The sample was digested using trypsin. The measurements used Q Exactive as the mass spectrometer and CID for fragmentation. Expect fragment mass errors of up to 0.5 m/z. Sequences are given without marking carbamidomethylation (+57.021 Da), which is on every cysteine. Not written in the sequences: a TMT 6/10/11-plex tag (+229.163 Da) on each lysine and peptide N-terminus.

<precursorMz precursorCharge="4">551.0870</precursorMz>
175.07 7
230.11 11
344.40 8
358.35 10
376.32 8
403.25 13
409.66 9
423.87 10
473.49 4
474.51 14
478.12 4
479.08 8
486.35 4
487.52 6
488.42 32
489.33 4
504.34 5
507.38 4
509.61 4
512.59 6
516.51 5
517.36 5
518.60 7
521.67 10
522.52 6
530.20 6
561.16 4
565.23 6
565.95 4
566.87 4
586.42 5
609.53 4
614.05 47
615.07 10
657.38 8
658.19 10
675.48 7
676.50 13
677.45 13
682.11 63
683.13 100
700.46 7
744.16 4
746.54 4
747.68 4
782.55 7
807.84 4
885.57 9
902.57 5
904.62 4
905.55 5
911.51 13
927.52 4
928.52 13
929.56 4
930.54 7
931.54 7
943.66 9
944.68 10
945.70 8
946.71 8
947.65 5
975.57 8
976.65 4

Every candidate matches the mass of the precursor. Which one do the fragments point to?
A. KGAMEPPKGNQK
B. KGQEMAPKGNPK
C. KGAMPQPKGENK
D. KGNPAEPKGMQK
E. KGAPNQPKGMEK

Selected: A, KGAMEPPKGNQK.

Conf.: confident
Identified fragments: 376.32 y1, 504.34 y2, 675.48 y4, 614.05 y7²⁺, 409.66 y7³⁺, 744.16 y9²⁺, 423.87 b4²⁺, 975.57 b5, 488.42 b5²⁺, 486.35 y2-H2O, 657.38 y4-H2O, 358.35 b3²⁺ or y1-H2O, 976.65 b5 13C